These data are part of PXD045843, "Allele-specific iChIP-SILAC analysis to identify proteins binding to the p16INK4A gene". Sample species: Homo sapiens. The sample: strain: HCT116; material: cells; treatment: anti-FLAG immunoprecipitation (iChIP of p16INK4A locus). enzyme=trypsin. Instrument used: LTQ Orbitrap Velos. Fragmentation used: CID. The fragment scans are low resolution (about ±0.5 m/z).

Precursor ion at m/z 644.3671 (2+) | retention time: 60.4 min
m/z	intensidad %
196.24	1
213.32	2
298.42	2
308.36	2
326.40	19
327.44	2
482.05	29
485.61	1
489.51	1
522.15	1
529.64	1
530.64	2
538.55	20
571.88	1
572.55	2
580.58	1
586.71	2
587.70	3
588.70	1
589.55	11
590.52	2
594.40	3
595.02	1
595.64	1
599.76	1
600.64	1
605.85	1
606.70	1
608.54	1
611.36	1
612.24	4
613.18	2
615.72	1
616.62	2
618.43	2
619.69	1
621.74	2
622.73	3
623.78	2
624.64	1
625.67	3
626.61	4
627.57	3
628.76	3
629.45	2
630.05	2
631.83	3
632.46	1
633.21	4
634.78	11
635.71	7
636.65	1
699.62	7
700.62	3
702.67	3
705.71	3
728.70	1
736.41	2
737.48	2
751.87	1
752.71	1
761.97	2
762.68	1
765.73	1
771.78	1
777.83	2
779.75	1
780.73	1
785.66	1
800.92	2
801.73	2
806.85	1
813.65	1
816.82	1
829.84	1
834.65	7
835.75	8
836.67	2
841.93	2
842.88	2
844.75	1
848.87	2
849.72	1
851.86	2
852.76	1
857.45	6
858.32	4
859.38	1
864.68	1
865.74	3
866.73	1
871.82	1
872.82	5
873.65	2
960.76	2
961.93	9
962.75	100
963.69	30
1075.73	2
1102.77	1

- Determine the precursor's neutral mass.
  Evaluating 2 × (m/z − 1.00728) gives 1286.720 Da.

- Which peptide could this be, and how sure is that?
  DPIPYLPPLEK[+6.0201]
Probability: 0.85

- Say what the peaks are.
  {"962.75": "y8+", "963.69": "y8+ isotope", "482.05": "y8++", "538.55": "y9++", "326.40": "b3+", "589.55": "y5+", "699.62": "b6+", "865.74": "y7+", "702.67": "y6+", "700.62": "b6+ isotope", "590.52": "y5+ isotope", "308.36": "b3-H2O+", "866.73": "y7+ isotope"}

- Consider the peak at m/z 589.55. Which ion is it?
  m/z 589.55 is identified as y5+, representing the last 5 residues (PPLEK), charge 1+.

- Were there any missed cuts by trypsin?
  None.

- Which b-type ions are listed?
  b3 and b6.